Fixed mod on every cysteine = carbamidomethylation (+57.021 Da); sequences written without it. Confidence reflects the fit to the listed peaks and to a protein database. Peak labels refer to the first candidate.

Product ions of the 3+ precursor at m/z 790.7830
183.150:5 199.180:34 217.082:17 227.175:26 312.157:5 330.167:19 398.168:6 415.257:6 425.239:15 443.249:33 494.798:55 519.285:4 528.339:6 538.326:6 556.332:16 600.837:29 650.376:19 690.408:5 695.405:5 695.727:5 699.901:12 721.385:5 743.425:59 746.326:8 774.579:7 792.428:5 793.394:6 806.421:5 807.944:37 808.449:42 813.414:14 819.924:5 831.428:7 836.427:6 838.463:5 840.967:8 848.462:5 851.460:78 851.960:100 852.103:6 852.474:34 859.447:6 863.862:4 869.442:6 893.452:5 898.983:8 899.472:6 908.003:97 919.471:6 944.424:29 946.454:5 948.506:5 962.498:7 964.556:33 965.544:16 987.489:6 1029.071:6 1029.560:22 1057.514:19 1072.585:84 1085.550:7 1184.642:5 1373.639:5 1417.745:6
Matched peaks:
y9^2+: 494.798
y11^2+: 600.837
y12^2+: 650.376
y13^2+: 699.901
y14^2+: 743.425
y15^2+: 807.944
y16^2+: 851.460
y17^2+: 908.003
y18^2+: 964.556
y19^2+: 1029.071
y20^2+: 1072.585
b2: 227.175
b4: 443.249
b5: 556.332
y17-H2O^2+: 898.983
y17-NH3^2+: 899.472
b4-H2O: 425.239
b5-H2O: 538.326
a2: 199.180
a4: 415.257
a5: 528.339
int SE: 217.082
int VPD: 312.157
int ISE: 330.167
y15^2+ iso1: 808.449
y16^2+ iso1: 851.960
Putative peptide: LISEILSESVVPDVRSVVTTAR
Confidence: high, 99%
Calculated mass: 2369.3166 Da
Error: +4.5 ppm
Protein: SWI/SNF-related matrix-associated actin-dependent regulator of chromatin subfamily E member 1 (SMARCE1, Q969G3)
Taxon: Homo sapiens
Neutral mass: 2369.327 Da
Order not shown by the fragments: P12-D13, V14-R22

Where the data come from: The sample was taken from Homo sapiens. Experimental condition: strain: U2OS; treatment: hydroxyurea; time: 24 h; extract: His10-SUMO-2 conjugate purification (denaturing). enzyme=trypsin. Fragmentation technique: HCD.